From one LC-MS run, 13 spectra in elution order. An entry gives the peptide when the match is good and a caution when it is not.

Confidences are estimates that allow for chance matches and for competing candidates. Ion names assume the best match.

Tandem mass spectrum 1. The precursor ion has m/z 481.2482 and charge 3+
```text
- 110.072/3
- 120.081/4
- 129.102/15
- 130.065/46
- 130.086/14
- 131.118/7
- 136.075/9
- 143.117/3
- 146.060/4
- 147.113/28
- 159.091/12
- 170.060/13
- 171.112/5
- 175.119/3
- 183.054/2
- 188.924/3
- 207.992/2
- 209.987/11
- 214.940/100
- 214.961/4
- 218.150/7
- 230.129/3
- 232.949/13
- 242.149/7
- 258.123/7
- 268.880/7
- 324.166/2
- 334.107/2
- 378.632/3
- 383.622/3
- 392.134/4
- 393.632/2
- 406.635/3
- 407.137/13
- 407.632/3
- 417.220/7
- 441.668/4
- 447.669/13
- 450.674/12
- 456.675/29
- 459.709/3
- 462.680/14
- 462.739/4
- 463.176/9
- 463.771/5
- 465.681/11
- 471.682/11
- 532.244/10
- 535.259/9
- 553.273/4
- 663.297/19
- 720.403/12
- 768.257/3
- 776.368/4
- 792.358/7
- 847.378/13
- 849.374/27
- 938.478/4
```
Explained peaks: H immonium = 110.07 | y1 = 175.12 | b3 = 324.17 | y3 = 417.22 | y4 = 532.24 | b6-H2O = 535.26 | b6 = 553.27 | y6 = 776.37
Peptide matches:
1) HSVAASLLMDNQR - fairly high
Residues the ladder does not order: H1-V3, A4-S6, L8-M9, N11-Q12

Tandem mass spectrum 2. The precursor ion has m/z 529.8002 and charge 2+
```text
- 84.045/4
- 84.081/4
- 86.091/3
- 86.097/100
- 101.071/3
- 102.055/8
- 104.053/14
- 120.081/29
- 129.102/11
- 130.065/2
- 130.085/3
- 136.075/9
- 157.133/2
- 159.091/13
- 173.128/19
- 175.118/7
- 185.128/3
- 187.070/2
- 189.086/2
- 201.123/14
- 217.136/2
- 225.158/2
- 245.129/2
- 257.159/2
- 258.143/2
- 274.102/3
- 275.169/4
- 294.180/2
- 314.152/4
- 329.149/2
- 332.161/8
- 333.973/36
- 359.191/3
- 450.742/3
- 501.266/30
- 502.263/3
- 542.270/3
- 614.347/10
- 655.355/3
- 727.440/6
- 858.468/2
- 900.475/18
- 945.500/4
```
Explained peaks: E-H2O immonium = 84.05 | K-NH3 immonium = 84.08 | L/I immonium = 86.10 | Q immonium = 101.07 | E immonium = 102.06 | M immonium = 104.05 | y1-H2O = 129.10 | y1-NH3 = 130.09 | a2 = 173.13 | b2 = 201.12 | int(ML-CO) = 217.14 | int(ML) = 245.13 | y2-H2O = 257.16 | y2-NH3 = 258.14 | y2 = 275.17 | b3-H2O = 314.15 | b3 = 332.16 | y4 = 501.27 | y5 = 614.35 | y7 = 858.47 | y8 = 945.50
Peptide matches:
1) ISMLLPEQK - high
Residues the ladder does not order: P6-E7, Q8-K9

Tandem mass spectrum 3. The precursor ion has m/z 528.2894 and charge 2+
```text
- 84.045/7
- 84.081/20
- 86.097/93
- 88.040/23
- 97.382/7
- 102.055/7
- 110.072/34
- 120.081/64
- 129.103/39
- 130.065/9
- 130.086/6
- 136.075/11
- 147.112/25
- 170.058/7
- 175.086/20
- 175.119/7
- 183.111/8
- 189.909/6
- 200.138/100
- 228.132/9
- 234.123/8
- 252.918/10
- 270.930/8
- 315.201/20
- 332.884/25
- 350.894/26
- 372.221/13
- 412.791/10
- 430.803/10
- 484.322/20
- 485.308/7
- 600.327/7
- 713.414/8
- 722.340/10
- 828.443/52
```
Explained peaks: K-NH3 immonium = 84.08 | L/I immonium = 86.10 | D immonium = 88.04 | y1-H2O = 129.10 | y1-NH3 = 130.09 | y1 = 147.11 | a2 = 200.14 | b2 = 228.13 | y3 = 315.20 | y4 = 372.22 | y5 = 485.31 | y6 = 600.33 | y7 = 713.41 | y8 = 828.44
Peptide matches:
1) NIDIDLGPAK - high
Residues the ladder does not order: N1-I2, P8-A9

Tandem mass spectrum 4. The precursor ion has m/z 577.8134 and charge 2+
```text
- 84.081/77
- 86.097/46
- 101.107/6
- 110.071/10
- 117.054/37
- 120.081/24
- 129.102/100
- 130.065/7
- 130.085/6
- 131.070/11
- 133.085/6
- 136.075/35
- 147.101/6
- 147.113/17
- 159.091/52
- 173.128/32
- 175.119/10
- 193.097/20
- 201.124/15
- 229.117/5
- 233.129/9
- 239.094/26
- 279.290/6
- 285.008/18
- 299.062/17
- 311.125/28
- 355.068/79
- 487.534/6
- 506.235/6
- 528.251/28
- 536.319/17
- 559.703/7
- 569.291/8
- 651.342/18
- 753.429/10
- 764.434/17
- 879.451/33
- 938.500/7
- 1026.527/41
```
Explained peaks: K-NH3 immonium = 84.08 | L/I immonium = 86.10 | a1 = 101.11 | F immonium = 120.08 | Y immonium = 136.08 | y1 = 175.12 | y4 = 536.32 | precursor-NH3++ = 569.29 | y5 = 651.34 | y6 = 764.43 | y7 = 879.45 | y8 = 1026.53
Peptide matches:
1) KFDLDVYVR - high
Residues the ladder does not order: V6-V8

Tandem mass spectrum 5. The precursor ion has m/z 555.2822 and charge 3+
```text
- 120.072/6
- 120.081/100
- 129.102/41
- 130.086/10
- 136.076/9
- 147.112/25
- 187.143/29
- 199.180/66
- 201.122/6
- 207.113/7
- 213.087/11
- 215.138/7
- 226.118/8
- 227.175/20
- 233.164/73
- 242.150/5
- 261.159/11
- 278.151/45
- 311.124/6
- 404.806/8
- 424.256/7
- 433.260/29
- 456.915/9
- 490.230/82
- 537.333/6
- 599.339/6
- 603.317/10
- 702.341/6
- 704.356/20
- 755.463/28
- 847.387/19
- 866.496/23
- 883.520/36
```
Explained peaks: F immonium = 120.08 | y1-H2O = 129.10 | y1-NH3 = 130.09 | y1 = 147.11 | int(IT-CO) = 187.14 | int(PD) = 213.09 | int(IT) = 215.14 | a2 = 233.16 | b2 = 261.16 | y2 = 278.15 | b4 = 490.23 | y5 = 603.32 | y12++ = 702.34 | y6 = 704.36 | b7 = 847.39
Peptide matches:
1) FIDNKDNITIPDMK - high
Residues the ladder does not order: F1-I2, D3-N4, K5-N7, I10-D12

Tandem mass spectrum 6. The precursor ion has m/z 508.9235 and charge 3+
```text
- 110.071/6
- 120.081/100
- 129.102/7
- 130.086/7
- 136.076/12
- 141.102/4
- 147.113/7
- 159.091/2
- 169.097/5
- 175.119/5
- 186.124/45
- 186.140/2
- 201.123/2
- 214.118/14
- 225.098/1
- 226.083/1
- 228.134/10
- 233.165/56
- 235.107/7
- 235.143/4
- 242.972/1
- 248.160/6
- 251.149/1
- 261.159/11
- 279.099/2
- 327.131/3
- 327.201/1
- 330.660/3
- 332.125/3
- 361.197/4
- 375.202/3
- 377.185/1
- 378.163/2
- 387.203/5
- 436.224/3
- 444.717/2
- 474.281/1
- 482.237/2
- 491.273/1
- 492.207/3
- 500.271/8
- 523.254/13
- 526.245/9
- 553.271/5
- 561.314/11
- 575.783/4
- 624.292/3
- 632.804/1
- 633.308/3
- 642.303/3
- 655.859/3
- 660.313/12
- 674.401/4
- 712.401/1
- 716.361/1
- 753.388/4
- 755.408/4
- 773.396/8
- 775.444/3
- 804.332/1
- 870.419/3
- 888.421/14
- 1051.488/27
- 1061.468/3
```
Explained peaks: H immonium = 110.07 | F immonium = 120.08 | y1-H2O = 129.10 | y1-NH3 = 130.09 | Y immonium = 136.08 | y1 = 147.11 | int(NV-CO) = 186.12 | int(NV) = 214.12 | int(HS) = 225.10 | int(LN) = 228.13 | a2 = 233.17 | y2 = 248.16 | int(IH) = 251.15 | b2 = 261.16 | int(YD) = 279.10 | int(LNV) = 327.20 | y6++ = 330.66 | b3 = 375.20 | int(NVY) = 377.19 | int(VYD) = 378.16 | y7++ = 387.20 | y4 = 436.22 | y8++ = 444.72 | int(NVYD) = 492.21 | y5 = 523.25 | y9++ = 526.25 | y10++ = 575.78 | y11-NH3++ = 624.29 | y11++ = 632.80 | y6-H2O = 642.30 | y6 = 660.31 | y7 = 773.40 | y8-H2O = 870.42 | y8 = 888.42 | y9 = 1051.49
Peptide matches:
1) FLNVYDIHSGMTK - high
Residues the ladder does not order: F1-L2, G10-M11

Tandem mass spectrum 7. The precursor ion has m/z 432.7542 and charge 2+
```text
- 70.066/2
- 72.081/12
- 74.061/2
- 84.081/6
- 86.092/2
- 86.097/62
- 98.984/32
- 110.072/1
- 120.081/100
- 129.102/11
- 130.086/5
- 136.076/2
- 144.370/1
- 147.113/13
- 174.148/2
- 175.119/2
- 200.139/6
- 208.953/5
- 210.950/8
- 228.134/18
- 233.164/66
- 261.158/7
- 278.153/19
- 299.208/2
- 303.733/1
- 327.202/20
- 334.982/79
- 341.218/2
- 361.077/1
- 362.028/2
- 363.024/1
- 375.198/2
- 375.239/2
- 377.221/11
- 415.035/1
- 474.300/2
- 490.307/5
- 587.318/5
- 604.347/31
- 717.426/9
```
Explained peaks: V immonium = 72.08 | K-NH3 immonium = 84.08 | L/I immonium = 86.10 | F immonium = 120.08 | y1-H2O = 129.10 | y1-NH3 = 130.09 | y1 = 147.11 | int(IN-CO) = 200.14 | int(IN) = 228.13 | a2 = 233.16 | b2 = 261.16 | y2 = 278.15 | int(NLV) = 327.20 | int(INL) = 341.22 | b3 = 375.20 | y3 = 377.22 | y4 = 490.31 | y5-NH3 = 587.32 | y5 = 604.35 | y6 = 717.43
Peptide matches:
1) FINLVMK - high
Residues the ladder does not order: none

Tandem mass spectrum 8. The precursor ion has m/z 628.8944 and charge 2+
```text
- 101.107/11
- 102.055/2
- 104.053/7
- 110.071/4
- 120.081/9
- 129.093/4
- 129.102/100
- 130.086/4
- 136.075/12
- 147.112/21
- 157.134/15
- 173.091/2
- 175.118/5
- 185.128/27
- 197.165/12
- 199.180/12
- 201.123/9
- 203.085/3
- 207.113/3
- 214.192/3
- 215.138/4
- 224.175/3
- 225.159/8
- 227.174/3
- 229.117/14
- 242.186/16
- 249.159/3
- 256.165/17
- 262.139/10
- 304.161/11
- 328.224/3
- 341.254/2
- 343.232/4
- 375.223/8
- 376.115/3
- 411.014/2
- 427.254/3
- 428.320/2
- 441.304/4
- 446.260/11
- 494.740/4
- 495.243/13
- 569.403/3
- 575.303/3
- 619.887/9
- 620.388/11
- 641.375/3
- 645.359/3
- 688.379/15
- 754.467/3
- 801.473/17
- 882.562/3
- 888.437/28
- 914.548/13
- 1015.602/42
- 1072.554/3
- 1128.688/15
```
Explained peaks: a1 = 101.11 | E immonium = 102.06 | y1-H2O = 129.10 | y1-NH3 = 130.09 | y1 = 147.11 | a2 = 214.19 | b2-H2O = 224.18 | b2-NH3 = 225.16 | b2 = 242.19 | y2 = 262.14 | int(LTI) = 328.22 | b3 = 343.23 | y3 = 375.22 | int(ILEA) = 427.25 | int(LTII) = 441.30 | y4 = 446.26 | b5 = 569.40 | y5 = 575.30 | precursor-H2O++ = 619.89 | precursor-NH3++ = 620.39 | y6 = 688.38 | y7 = 801.47 | b8 = 882.56 | y8 = 914.55 | y9 = 1015.60 | y10 = 1128.69
Peptide matches:
1) KLTIILEALDK - high
Residues the ladder does not order: none

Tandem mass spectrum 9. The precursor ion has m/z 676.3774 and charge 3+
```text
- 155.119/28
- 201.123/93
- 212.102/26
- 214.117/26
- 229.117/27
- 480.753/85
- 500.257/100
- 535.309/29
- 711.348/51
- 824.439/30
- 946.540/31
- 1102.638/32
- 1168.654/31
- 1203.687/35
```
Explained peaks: int(LS) = 201.12 | int(NP) = 212.10 | b4 = 500.26 | y5 = 535.31 | b6 = 711.35 | b7 = 824.44 | y9 = 946.54 | y11 = 1102.64 | y12 = 1203.69
Peptide matches:
1) RQTNPNITGVANLLSTSLK - fairly high
Residues the ladder does not order: R1-N4, P5-N6, G9-V10, A11-L14, S15-K19

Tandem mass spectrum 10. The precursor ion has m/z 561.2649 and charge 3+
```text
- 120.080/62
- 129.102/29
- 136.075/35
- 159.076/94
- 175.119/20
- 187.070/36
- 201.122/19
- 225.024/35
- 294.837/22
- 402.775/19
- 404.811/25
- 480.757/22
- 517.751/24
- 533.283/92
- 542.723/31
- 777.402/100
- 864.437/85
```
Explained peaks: F immonium = 120.08 | Y immonium = 136.08 | a2 = 159.08 | y1 = 175.12 | b2 = 187.07 | int(SL) = 201.12 | y4 = 533.28 | y6 = 777.40 | y7 = 864.44
Peptide matches:
1) DAMSLYHSPFPFNR - fairly high
Residues the ladder does not order: D1-A2, M3-H7, P9-F10, P11-N13

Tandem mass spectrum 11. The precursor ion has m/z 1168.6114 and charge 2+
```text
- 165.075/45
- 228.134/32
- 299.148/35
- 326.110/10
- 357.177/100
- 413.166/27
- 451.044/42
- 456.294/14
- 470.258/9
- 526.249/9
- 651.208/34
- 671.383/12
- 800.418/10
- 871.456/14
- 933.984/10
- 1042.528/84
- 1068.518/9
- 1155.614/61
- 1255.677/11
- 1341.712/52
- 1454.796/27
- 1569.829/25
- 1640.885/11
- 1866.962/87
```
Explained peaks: b2 = 228.13 | b3 = 357.18 | int(PEAD) = 413.17 | y4 = 456.29 | b4 = 470.26 | int(PEADI) = 526.25 | y6 = 671.38 | y7 = 800.42 | y8 = 871.46 | y18++ = 933.98 | y10 = 1042.53 | y11 = 1155.61 | y13 = 1341.71 | y14 = 1454.80 | y15 = 1569.83 | y16 = 1640.89 | y18 = 1866.96
Peptide matches:
1) LNELPEADISVLGNAETNPALR - high
Residues the ladder does not order: L1-N2, P5-E6, S10-V11, G13-N14, T17-N18, P19-R22

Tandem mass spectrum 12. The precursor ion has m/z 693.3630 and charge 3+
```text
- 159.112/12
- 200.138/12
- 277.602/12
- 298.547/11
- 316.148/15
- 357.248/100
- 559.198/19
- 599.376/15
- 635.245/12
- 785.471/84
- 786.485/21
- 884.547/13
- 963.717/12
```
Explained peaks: int(EVS) = 316.15 | y3 = 357.25 | y5 = 599.38 | y7 = 785.47 | y8 = 884.55
Peptide matches:
1) QLFVEEFGDEVSVEIPIK - low

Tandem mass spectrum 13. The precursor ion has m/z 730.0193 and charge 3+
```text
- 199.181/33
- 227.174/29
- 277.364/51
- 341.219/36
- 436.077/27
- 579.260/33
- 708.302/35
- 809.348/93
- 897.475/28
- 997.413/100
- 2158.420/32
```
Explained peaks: a2 = 199.18 | b2 = 227.17 | b3 = 341.22 | y5 = 579.26 | y6 = 708.30 | y7 = 809.35 | y9 = 997.41
Peptide matches:
1) LLNVFDQLTFGMTESEDTK - fairly high
Residues the ladder does not order: V4-F10, G11-M12, S15-K19

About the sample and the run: Organism(s): Saccharomyces cerevisiae. The study tests whether N-terminal acetyltransferases NatA, NatB and NatC bind translating ribosomes that make specific sets of proteins, especially mitochondrial precursors for NatC. Protein A-tagged catalytic subunits (Ard1p, Nat3p, Mak3p) were immunoprecipitated by selective translating ribosome affinity purification, with an untagged strain as control. Co-purified proteins were identified by label-free LC-MS/MS in two independent experiments. IgG affinity purification of protein A-tagged NAT subunits with ribosomes; overnight trypsin digestion; nanoLC C18 50 cm column, 98 min gradient; Q Exactive Plus, positive mode, Top20 data-dependent HCD. Sample details: strain: BY4741; material: cells; genotype: NAT3-protein A tagged; treatment: bait Nat3p (NatB); extract: IgG affinity purification of translating ribosomes (sel-TRAP). Proteolysis: trypsin. Which fragmentation method? HCD.